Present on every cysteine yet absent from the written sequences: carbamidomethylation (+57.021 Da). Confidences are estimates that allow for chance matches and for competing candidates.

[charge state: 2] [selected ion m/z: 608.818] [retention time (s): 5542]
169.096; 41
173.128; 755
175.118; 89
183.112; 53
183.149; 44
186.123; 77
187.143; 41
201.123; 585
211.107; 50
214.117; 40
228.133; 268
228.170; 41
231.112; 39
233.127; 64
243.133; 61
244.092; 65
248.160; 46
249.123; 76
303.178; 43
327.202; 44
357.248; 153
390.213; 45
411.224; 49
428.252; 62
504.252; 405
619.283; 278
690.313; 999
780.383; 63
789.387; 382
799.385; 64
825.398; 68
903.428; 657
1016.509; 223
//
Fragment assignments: 175.118 y1 +R, 303.178 y3 +GA, 390.213 y4 +S, 504.252 y5 +N, 619.283 y6 +D, 690.313 y7 +A, 789.387 y8 +V, 903.428 y9 +N, 1016.509 y10 +L, 201.123 b2 +SL, 428.252 b4 +LN, 183.112 b2-H2O, 411.224 b4-NH3, 173.128 a2, 186.123 int. NV-CO, 214.117 int. NV, 228.133 int. LN, 327.202 int. LNV
Assignment: SLLNVADNSGAR
Probability correct: 50%
Lower-ranked matches: SILNVADNSGAR (prob. 50%)
Leucine and isoleucine cannot be told apart here.
Measured neutral mass: 1215.621 Da

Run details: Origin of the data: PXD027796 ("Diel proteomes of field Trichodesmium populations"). Experimental condition: organism: Trichodesmium; material: colonies of mixed morphology; setting: open ocean surface, subtropical Atlantic; extract: SDS protein extract, tryptic digest. Protease for the digest: trypsin. The mass spectrometer was Q Exactive HF.